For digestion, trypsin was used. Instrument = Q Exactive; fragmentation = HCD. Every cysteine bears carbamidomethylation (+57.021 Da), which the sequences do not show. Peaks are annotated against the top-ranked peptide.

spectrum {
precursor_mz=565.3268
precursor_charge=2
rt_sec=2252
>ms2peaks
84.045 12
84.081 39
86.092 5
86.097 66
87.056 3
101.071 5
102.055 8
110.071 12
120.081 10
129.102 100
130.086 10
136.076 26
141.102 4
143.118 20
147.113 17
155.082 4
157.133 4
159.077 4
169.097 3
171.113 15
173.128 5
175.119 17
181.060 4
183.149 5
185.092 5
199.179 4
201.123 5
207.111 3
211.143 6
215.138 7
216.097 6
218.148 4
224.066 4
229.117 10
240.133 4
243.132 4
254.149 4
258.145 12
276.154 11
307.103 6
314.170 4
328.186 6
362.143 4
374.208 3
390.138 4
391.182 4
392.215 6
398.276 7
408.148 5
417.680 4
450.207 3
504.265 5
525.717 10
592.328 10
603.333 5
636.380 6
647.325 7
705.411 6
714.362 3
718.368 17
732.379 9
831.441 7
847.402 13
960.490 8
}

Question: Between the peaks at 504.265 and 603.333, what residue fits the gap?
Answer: Subtraction gives 99.068, which matches the residue mass of valine (V) (99.068).

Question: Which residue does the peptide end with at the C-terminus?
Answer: Lysine, symbol K.

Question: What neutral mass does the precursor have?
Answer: Neutral mass: 1128.639 Da; formula: (m/z − 1.00728) × 2.

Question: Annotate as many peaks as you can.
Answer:
y1 +K 147.113
y2 +E 276.154
y3 +D 391.182
y4 +L 504.265
y5 +V 603.333
y6 +E 732.379
y7 +V 831.441
b2 +GL 171.113
b4 +KV 398.276
y1-H2O 129.102
y1-NH3 130.086
y2-H2O 258.145
y6-H2O 714.362
a2 143.118
int. VEV 328.186
imm(E-H2O) 84.045
imm(K-NH3) 84.081
imm(L/I) 86.097
imm(E) 102.055

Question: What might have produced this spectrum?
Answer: GLKVEVLDEK
Probability correct: 99%

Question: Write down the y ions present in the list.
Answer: y1, y2, y3, y4, y5, y6 and y7.

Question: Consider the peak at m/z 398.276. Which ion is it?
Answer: m/z 398.276: b4, the first 4 residues (GLKV), charge 1+.